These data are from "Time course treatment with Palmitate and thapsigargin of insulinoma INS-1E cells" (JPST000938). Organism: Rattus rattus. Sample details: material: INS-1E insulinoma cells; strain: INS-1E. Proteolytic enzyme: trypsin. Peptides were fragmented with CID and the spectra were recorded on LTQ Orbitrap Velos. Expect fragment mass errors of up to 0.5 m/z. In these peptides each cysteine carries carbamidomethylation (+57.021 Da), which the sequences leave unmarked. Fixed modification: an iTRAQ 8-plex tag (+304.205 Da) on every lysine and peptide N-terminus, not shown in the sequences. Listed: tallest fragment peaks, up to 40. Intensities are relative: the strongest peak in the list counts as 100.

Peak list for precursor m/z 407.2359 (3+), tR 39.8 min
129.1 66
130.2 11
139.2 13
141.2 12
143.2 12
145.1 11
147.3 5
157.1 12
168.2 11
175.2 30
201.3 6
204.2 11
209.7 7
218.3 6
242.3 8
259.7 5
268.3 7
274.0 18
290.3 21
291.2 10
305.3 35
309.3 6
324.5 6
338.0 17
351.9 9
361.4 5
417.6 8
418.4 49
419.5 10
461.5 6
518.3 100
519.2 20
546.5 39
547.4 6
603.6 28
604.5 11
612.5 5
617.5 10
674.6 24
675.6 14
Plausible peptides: {"LQGVDLDR": "95%"}
Elemental formula: C45[13C]7H90N15[15N]O17
Calculated mass: 1218.6875 Da
Mass error: -1.3 ppm
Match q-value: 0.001
Protein match: DNA repair protein RAD50 (Rad50, Q9JIL8)
Protein positions: 816-823
Neutral mass: 1218.686 Da
Residues whose order the peaks leave open: D5-L6
Marked peaks: 175.2 is y1, 259.7 is y4(2+), 290.3 is y2, 309.3 is y5(2+), 338.0 is y6(2+), 351.9 is b4(2+), 418.4 is b1, 419.5 is b1 iso1, 518.3 is y4, 519.2 is y4 iso1, 546.5 is b2, 547.4 is b2 iso1, 603.6 is b3, 604.5 is b3 iso1, 617.5 is y5, 674.6 is y6, 675.6 is y6 iso1